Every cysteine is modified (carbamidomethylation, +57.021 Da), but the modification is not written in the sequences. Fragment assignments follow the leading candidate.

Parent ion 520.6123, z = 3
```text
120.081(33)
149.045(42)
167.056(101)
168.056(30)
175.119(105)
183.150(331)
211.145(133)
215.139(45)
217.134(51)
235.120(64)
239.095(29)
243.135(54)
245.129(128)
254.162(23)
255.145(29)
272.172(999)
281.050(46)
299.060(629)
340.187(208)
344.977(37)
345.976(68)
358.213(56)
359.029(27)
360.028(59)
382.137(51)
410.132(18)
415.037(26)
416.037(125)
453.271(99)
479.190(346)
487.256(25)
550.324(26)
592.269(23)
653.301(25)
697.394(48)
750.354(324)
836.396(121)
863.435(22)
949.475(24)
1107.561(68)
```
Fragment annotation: 175.119 = y1 +R, 272.172 = y2 +P, 653.301 = y5 +HED, 750.354 = y6 +P, 863.435 = y7 +I, 1107.561 = y9 +PF, 211.145 = b2 +PI, 340.187 = b3 +E, 453.271 = b4 +L, 550.324 = b5 +P, 697.394 = b6 +F, 254.162 = y2-H2O, 255.145 = y2-NH3, 183.150 = a2, 215.139 = int IE-CO, 217.134 = int PF-CO, 235.120 = int PH, 243.135 = int IE, 245.129 = int PF, 358.213 = int LPF, 382.137 = int HED, 479.190 = int PHED, 487.256 = int ELPF, 120.081 = imm(F)
Rank 1: PIELPFIPHEDPR
Conf.: 99%
Calculated mass: 1558.8144 Da | Precursor mass error: +0.4 ppm | Cleavages seen: 9 of 12 | Neutral mass: 1558.815 Da | Order not fixed by the main ion series: P1-I2, H9-D11

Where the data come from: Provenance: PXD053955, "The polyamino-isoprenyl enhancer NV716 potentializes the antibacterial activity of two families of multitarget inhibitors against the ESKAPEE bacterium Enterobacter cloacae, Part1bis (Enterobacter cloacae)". The sample is from Enterobacter cloacae. The study tests whether the membrane-permeabilizing enhancer NV716 lets oxadiazolone (OX) and cyclipostin/cyclophostin (CyC) inhibitors act on Enterobacter cloacae. It identifies their protein targets by click-chemistry activity-based protein profiling. Cultures were treated with alkyne probes iBPyneOX or CyC32yne plus NV716, or DMSO plus NV716 as the control. Biotin-clicked proteins were enriched on streptavidin and compared by label-free quantification. Conditions of this sample: strain: ATCC 23355; material: cell lysate; extract: streptavidin enrichment of click-labelled proteins. Digest: trypsin. The spectra were recorded on Q Exactive Plus. The peak lists were processed by MaxQuant, which moves fragments of known charge to their 1+ m/z.